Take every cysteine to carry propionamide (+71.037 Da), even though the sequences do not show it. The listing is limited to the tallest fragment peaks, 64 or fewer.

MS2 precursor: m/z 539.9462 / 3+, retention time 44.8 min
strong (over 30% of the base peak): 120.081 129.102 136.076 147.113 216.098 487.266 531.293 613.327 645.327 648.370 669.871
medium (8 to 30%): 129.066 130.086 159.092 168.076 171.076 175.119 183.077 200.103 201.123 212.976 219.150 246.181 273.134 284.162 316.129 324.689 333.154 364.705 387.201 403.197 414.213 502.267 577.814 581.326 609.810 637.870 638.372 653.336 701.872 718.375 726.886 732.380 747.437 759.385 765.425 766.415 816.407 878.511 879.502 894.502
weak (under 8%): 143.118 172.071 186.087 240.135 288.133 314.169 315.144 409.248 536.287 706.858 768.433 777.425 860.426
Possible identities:
1. TNLAM(+15.99)M(+15.99)RPALPGWK 99%
Calculated mass: 1616.8167 Da
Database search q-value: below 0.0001
Protein: Phosphoenolpyruvate carboxykinase [GTP], mitochondrial (PCK2, F1MDS3)
Precursor neutral mass: 1616.817 Da
Stretches of unproven order: T1-N2, M6-R7, P8-L10, P11-W13
Peak assignments: 129.102 y1-H2O; 130.086 y1-NH3; 147.113 y1; 159.092 imm. W; 216.098 b2; 487.266 y4; 536.287 y9^2; 577.814 y10-CH4SO^2; 609.810 y10^2; 613.327 y11-CH4SO^2; 645.327 y11^2; 669.871 y12-CH4SO^2; 701.872 y12^2; 768.433 y7
Probable second peptide in the scan: QGFVPAAYVK (2+, m/z 540.30): 186.087 b2; 246.181 y2; 333.154 b3; 648.370 y6; 747.437 y7; 894.502 y8

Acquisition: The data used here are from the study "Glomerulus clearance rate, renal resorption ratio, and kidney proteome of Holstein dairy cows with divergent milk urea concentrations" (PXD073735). The sample is from Bos taurus. Sample conditions: strain: German Holstein; material: kidney cortex and medulla; medium: total mixed ration, 15% crude protein. The peptides result from digestion with trypsin. MS/MS acquired on Q Exactive HF.